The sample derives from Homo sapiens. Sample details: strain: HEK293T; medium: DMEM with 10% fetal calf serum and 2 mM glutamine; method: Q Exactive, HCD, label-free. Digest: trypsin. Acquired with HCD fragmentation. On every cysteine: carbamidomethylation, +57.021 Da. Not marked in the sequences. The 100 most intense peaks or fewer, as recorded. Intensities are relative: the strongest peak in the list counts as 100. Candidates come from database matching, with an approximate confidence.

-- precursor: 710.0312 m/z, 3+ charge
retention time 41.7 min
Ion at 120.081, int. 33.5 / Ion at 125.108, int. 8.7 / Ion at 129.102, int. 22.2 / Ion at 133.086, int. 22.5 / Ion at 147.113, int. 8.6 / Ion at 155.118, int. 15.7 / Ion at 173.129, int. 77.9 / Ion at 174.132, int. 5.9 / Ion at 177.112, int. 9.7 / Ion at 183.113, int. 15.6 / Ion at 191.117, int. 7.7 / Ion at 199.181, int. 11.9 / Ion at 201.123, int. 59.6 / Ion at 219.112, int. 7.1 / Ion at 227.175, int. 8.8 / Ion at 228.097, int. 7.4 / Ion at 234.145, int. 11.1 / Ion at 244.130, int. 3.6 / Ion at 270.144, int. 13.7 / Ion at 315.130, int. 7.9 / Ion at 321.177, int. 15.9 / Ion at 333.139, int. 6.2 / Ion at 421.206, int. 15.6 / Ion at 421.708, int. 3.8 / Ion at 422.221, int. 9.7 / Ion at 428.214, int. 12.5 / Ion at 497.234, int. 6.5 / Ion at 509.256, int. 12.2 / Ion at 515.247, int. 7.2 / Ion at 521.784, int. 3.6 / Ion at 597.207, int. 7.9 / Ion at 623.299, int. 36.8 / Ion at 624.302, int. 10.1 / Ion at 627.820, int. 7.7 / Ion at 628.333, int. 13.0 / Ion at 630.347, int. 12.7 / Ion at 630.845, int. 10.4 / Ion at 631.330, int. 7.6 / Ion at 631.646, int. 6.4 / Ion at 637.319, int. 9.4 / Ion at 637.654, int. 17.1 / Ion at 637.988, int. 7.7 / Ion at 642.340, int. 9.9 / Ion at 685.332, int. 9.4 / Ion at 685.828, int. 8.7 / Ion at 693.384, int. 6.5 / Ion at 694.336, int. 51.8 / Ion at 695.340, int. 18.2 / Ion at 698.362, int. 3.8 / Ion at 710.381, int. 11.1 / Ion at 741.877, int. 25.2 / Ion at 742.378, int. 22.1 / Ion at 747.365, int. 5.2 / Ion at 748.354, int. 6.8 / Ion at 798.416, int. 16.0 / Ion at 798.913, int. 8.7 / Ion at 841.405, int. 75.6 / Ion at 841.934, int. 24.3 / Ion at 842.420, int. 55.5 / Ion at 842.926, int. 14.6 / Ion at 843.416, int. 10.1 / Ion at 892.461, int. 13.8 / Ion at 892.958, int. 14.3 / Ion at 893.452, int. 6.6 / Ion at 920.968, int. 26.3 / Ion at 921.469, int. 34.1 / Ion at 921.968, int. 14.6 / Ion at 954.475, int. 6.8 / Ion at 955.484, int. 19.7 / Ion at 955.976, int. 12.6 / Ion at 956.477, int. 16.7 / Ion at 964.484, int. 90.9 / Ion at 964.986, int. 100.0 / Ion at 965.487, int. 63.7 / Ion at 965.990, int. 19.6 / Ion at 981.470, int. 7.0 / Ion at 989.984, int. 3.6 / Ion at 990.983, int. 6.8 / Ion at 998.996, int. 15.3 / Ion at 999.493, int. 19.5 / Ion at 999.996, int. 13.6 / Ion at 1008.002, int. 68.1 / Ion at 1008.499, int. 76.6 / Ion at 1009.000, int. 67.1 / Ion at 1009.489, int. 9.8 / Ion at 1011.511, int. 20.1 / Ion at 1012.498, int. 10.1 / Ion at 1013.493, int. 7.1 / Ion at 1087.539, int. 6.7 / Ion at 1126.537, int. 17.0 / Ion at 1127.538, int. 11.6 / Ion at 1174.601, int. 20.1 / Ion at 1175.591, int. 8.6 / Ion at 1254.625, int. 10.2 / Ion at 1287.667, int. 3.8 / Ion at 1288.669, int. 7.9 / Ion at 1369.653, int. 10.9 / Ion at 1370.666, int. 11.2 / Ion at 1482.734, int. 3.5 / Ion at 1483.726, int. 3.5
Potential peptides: {"LSSGTSLLDKDGIFANSTSSK": "99%"}
Modifications: none
Elemental formula: C90H150N24O35
Calculated mass: 2127.0695 Da
Error: +1.0 ppm
Matched intensity: 79%
Annotation: 147.113 -> y1, 234.145 -> y2, 321.177 -> y3, 422.221 -> y4, 509.256 -> y5, 623.299 -> y6, 694.336 -> y7, 841.405 -> y8, 421.206 -> y8^2, 1011.511 -> y10, 1126.537 -> y11, 1254.625 -> y12, 627.820 -> y12^2, 1369.653 -> y13, 685.332 -> y13^2, 1482.734 -> y14, 741.877 -> y14^2, 798.416 -> y15^2, 841.934 -> y16^2, 892.461 -> y17^2, 920.968 -> y18^2, 964.484 -> y19^2, 1008.002 -> y20^2, 201.123 -> b2, 1174.601 -> b12, 1287.667 -> b13, 129.102 -> y1-18, 955.484 -> y19-18^2, 998.996 -> y20-18^2, 183.113 -> b2-18, 270.144 -> b3-18, 428.214 -> b5-18, 515.247 -> b6-18, 628.333 -> b7-18, 173.129 -> a2, 191.117 -> internal FA-28, 199.181 -> internal LL-28, 219.112 -> internal FA, 227.175 -> internal LL, 244.130 -> internal DK, 333.139 -> internal SSGT, 120.081 -> immonium F, 174.132 -> a2 13C, 421.708 -> y8^2 13C, 624.302 -> y6 13C, 685.828 -> y13^2 13C, 695.340 -> y7 13C, 742.378 -> y14^2 13C, 798.913 -> y15^2 13C, 892.958 -> y17^2 13C, 893.452 -> y17^2 13C2, 921.469 -> y18^2 13C, 921.968 -> y18^2 13C2, 964.986 -> y19^2 13C, 965.487 -> y19^2 13C2, 965.990 -> y19^2 13C3, 999.493 -> y20-18^2 13C, 999.996 -> y20-18^2 13C2, 1008.499 -> y20^2 13C, 1009.000 -> y20^2 13C2, 1127.538 -> y11 13C, 1370.666 -> y13 13C, 1483.726 -> y14 13C